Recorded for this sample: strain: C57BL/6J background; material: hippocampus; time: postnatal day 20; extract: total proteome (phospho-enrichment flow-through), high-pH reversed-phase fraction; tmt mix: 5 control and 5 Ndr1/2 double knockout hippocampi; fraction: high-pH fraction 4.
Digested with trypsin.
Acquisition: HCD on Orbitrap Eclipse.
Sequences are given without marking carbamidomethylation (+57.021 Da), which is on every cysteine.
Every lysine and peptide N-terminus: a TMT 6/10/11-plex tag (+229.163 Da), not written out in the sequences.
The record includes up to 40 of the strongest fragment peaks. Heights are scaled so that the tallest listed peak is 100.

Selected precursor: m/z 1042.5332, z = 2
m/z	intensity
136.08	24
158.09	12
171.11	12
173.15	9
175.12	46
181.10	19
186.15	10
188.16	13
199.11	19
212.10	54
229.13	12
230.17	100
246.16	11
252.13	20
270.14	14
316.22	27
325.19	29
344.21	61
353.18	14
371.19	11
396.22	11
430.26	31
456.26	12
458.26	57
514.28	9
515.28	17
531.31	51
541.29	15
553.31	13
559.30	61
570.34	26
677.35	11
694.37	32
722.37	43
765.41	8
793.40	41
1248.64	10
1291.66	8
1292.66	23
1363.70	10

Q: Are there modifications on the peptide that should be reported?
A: Negative.

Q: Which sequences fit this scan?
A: NNTYAPTATSYTPNLAR
Confidence in the match: 0.99

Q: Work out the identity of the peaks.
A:
imm. Y	136.08
y1-NH3	158.09
int(PT-CO)	171.11
y1	175.12
int(PT-H2O)	181.10
int(PT)	199.11
int(PN)	212.10
y2-NH3	229.13
cleaved tag	230.17
y2	246.16
int(APT-H2O)	252.13
int(APT)	270.14
a1	316.22
int(PNL)	325.19
b1	344.21
int(PTAT)	371.19
int(PNLA)	396.22
a2	430.26
y4-NH3	456.26
b2	458.26
a3	531.31
b3-H2O	541.29
y5-NH3	553.31
b3	559.30
y5	570.34
a4	694.37
b4	722.37
a5	765.41
b5	793.40
y12	1291.66

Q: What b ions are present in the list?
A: b1, b2, b3, b4 and b5.

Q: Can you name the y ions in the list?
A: y1, y2, y5 and y12.

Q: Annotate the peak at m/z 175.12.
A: The annotation at m/z 175.12 is y1, which stands for the last residue (R), charge 1+.